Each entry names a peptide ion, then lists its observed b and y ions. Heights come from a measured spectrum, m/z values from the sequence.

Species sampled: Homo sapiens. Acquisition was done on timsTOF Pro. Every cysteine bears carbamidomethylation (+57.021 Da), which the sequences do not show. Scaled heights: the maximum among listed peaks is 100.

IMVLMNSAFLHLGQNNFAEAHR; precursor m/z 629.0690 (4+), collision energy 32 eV
245.132; 37 b2
312.178; 50 y2
344.200; 100 b3
383.215; 21 y3
512.258; 28 y4
583.295; 57 y5
628.810; 48 y11(2+)
629.328; 47 b11(2+)
730.363; 43 y6
789.400; 67 b7
827.416; 36 y14(2+)
844.406; 28 y7
906.450; 45 y16(2+)
958.449; 50 y8
963.472; 65 y17(2+)
1028.992; 50 y18(2+)
1085.534; 29 y19(2+)
1086.508; 44 y9
1143.529; 32 y10
1256.613; 21 y11
1393.672; 22 y12

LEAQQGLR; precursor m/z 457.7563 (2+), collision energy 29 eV
243.134; 14 b2
314.171; 14 b3
345.224; 24 y3
473.283; 31 y4
601.342; 30 y5
627.310; 35 b6
672.379; 100 y6
801.421; 67 y7

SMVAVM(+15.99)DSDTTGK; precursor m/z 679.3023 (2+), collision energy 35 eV
305.182; 100 y3
318.148; 34 b3
389.185; 59 b4
406.230; 75 y4
488.254; 40 b5
608.289; 37 y6
723.316; 41 y7
870.351; 70 y8
969.419; 38 y9
1040.456; 79 y10
1139.525; 56 y11

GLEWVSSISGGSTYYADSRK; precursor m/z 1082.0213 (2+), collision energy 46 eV
300.155; 100 b3
486.235; 34 b4
585.303; 58 b5
672.335; 82 b6
759.367; 94 b7
902.437; 18 y7
1073.526; 58 b11
1491.707; 18 y14
1578.740; 61 y15

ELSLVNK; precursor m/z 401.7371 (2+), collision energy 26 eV
243.134; 75 b2
261.156; 91 y2
330.166; 66 b3
360.224; 40 y3
473.308; 54 y4
542.318; 46 b5
560.340; 100 y5
673.424; 64 y6

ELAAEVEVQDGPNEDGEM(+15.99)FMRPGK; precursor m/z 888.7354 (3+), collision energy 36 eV
314.171; 55 b3
368.202; 49 y6(2+)
514.251; 70 b5
613.319; 37 b6
742.362; 54 b7
762.334; 63 y13(2+)
790.845; 81 y14(2+)
841.430; 43 b8
848.359; 69 y15(2+)
912.388; 51 y16(2+)
961.922; 21 y17(2+)
1026.443; 100 y18(2+)
1068.496; 39 y9
1075.978; 63 y19(2+)
1140.499; 29 y20(2+)
1141.537; 6 b11
1211.536; 26 y22(2+)
1580.683; 56 y14

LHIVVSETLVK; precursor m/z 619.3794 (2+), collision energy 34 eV
246.181; 4 y2
251.150; 35 b2
359.265; 2 y3
364.234; 69 b3
460.313; 17 y4
463.303; 18 b4
562.371; 15 b5
589.356; 7 y5
649.403; 6 b6
676.388; 23 y6
775.456; 37 y7
778.446; 6 b7
874.524; 100 y8
879.493; 19 b8
987.608; 72 y9
992.578; 9 b9
1091.646; 5 b10
1124.667; 4 y10

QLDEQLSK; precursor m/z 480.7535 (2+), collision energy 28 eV
347.229; 39 y3
475.287; 32 y4
604.330; 76 y5
614.278; 35 b5
719.357; 100 y6
832.441; 12 y7

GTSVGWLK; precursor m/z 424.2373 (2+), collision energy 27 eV
260.197; 94 y2
402.198; 35 b5
446.276; 100 y3
503.298; 83 y4
602.366; 84 y5
689.398; 58 y6

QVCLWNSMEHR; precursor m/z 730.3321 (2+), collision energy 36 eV
312.178; 65 y2
441.220; 100 y3
572.261; 100 y4
659.293; 94 y5
773.336; 89 y6
801.371; 65 b6
888.403; 40 b7
959.415; 84 y7
1072.499; 25 y8
1232.530; 35 y9

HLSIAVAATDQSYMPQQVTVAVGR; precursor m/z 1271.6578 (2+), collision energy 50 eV
402.246; 100 y4
522.303; 87 b5
602.362; 72 y6
692.409; 52 b7
701.430; 66 y7
763.446; 89 b8

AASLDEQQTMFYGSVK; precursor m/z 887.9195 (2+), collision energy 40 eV
390.235; 90 y4
458.225; 93 b5
587.267; 88 b6
700.366; 54 y6
715.326; 45 b7
843.384; 74 b8
932.455; 94 y8
1060.513; 100 y9
1432.641; 26 y12

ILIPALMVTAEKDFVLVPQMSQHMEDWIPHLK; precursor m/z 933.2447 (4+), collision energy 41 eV
227.175; 46 b2
494.309; 50 y4
584.795; 75 y9(2+)
698.399; 35 b13(2+)
793.472; 26 y6
908.499; 39 y7
938.945; 33 y15(2+)
988.479; 51 y16(2+)
1037.542; 23 y8
1152.670; 23 b11
1168.582; 100 y9
1395.792; 32 b13
1440.215; 22 y24(2+)

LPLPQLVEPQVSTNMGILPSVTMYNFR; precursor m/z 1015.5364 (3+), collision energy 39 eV
890.535; 100 b8
930.450; 91 y7
1078.037; 21 y19(2+)
1114.535; 58 y9